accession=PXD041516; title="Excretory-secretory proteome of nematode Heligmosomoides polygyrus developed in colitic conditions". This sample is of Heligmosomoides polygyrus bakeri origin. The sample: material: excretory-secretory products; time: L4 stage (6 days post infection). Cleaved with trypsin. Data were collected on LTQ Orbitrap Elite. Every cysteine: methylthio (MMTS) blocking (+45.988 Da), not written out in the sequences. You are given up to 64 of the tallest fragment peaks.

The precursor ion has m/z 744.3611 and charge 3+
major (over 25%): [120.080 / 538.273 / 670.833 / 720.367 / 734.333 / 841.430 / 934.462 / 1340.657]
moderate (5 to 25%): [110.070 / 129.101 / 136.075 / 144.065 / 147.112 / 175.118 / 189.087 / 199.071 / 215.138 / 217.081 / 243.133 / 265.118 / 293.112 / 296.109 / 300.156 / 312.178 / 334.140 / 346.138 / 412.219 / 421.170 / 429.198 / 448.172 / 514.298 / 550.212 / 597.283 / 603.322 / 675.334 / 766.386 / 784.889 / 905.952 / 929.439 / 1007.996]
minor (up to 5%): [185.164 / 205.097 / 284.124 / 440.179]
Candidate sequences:
1) DTFGELEVPADKYYGAQTAR - very high, 99%
Molecular formula: C99H147N25O34
Monoisotopic mass: 2230.0542 Da
Error: +3.2 ppm
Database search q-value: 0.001
From protein: fumarate hydratase (HPBE_LOCUS767, A0A183F3M4)
Order not shown by the fragments: D1-T2, P9-K12, G15-A19
Ion assignments:
670.833  y12²⁺
934.462  y17²⁺
120.080  immonium F
841.430  y15²⁺
720.367  y13²⁺
1340.657  y12
784.889  y14²⁺
1007.996  y18²⁺
189.087  a2
217.081  b2
929.439  y8
905.952  y16²⁺
346.138  b3-H2O
603.322  y6
175.118  y1
243.133  internal EL
766.386  y7
334.140  internal FGE
136.075  immonium Y
215.138  internal EL-CO
429.198  internal GELE
412.219  internal PADK
550.212  b5
421.170  b4
199.071  b2-H2O
300.156  internal GEL
205.097  internal FG
284.124  internal PAD